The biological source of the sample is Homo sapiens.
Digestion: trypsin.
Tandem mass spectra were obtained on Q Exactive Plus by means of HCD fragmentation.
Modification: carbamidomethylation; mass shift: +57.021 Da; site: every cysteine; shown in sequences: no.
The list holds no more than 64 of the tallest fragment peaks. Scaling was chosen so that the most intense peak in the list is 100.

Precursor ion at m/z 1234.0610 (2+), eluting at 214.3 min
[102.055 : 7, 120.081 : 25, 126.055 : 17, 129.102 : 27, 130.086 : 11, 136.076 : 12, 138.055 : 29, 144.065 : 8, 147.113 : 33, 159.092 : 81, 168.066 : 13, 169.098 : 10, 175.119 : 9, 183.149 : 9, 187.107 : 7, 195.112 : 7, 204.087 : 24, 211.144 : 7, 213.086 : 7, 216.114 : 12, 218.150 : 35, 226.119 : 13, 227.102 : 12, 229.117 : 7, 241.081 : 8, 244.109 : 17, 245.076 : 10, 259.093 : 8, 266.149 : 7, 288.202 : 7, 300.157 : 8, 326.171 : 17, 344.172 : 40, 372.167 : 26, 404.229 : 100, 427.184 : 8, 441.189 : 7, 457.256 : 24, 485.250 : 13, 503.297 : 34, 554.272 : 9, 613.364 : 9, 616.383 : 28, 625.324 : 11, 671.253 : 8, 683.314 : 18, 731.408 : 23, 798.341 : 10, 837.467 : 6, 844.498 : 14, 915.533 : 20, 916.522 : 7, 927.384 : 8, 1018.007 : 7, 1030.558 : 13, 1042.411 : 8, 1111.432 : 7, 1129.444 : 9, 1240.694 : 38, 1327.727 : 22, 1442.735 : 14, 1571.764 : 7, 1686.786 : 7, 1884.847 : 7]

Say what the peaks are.
y1	147.113
y2	218.150
y3	404.229
y4	503.297
y5	616.383
y6	731.408
y7	844.498
y8	915.533
y9	1030.558
y11	1240.694
y12	1327.727
b4	372.167
b5	485.250
y1-H2O	129.102
y1-NH3	130.086
b6-H3PO4	554.272
b7-H3PO4	683.314
b8-H3PO4	798.341
b9-H3PO4	927.384
b10-H3PO4	1042.411
b11-H3PO4	1129.444
a4	344.172
a5	457.256
internal PL-CO	183.149
internal PL	211.144
internal GW-CO	216.114
internal LD	229.117
internal GW	244.109
internal ED	245.076
internal LDA	300.157
internal PLD	326.171
immonium E	102.055
immonium W	159.092

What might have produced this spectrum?
  GAGWLS[Phospho]EDEDSPLDALDLVWAK | 0.99

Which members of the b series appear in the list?
b4 and b5.

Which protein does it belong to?
Peregrin (BRPF1, P55201), residues 1071 to 1092.

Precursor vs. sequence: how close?
Error +3.3 ppm vs. calculated m/z 1234.0569.

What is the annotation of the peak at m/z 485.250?
That peak, m/z 485.250, is b5: the first 5 residues (GAGWL), charge 1+.